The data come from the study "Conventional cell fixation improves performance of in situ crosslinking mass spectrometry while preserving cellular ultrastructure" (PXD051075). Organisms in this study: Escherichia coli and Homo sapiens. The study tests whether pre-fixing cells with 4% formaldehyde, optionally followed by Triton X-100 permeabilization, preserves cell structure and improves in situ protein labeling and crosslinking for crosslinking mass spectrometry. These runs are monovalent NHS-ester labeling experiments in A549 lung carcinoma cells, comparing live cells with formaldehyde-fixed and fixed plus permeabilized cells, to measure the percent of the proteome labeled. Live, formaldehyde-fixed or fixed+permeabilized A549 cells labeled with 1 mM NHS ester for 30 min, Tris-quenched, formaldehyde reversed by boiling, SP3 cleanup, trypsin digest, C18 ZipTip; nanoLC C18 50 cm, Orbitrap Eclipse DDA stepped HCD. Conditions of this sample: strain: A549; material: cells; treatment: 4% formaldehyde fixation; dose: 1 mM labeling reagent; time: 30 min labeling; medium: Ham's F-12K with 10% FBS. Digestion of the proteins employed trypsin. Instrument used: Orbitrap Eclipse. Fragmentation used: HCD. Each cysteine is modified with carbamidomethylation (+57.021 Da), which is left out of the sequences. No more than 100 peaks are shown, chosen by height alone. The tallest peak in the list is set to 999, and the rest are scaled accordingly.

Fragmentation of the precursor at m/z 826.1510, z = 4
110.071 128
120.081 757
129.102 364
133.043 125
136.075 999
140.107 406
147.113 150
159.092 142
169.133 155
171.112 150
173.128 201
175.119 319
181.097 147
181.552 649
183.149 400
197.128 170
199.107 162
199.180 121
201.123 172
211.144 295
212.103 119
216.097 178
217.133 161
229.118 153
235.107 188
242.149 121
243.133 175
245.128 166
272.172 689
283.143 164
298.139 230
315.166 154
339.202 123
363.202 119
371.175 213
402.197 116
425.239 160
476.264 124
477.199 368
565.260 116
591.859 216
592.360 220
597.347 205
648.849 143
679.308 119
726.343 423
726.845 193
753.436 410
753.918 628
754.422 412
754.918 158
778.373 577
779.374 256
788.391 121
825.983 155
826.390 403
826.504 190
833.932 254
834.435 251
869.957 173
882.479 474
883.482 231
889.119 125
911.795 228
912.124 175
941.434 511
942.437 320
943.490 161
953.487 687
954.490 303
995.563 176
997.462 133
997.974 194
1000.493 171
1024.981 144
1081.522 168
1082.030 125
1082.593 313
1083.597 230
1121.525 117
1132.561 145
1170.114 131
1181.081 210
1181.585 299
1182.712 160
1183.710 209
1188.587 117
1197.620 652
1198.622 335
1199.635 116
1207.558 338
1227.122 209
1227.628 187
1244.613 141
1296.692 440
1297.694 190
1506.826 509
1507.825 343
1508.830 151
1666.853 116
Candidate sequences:
1. TGN(deam)KYNVYPTYDFACPIVDSIEGVTHALR (0.90)
Theoretical neutral mass: 3300.5761 Da; Error: -0.4 ppm; Explained intensity: 50%; Cleavages seen: 17 of 28; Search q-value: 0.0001; Protein: Bifunctional glutamate/proline--tRNA ligase (EPRS1, P07814); Neutral mass: 3300.575 Da; Stretches of unproven order: T1-K4, T10-Y11, D12-A14, P16-I17, G23-V24, T25-L28
Matched peaks: 110.07: imm(H), 120.08: imm(F), 133.04: imm(C(cam)), 136.08: imm(Y), 175.12: y1, 371.18: CPI internal, 402.20: b4, 425.24: PIVD internal, 477.20: PTYD internal, 565.26: b5, 597.35: y5, 648.85: y12^2+, 679.31: b6, 753.44: y7, 753.92: y14^2+, 754.42: y14^2+ iso1, 754.92: y14^2+ iso2, 778.37: b7, 779.37: b7 iso1, 833.93: y15^2+, 834.44: y15^2+ iso1, 882.48: y8, 883.48: y8 iso1, 941.43: b8, 942.44: b8 iso1, 995.56: y9, 1000.49: y18^2+, 1082.59: y10, 1083.60: y10 iso1, 1121.53: b10-H2O, 1132.56: y20^2+, 1181.08: y21^2+, 1181.59: y21^2+ iso1, 1197.62: y11, 1198.62: y11 iso1, 1199.64: y11 iso2, 1296.69: y12, 1297.69: y12 iso1, 1506.83: y14, 1507.83: y14 iso1, 1508.83: y14 iso2, 1666.85: y15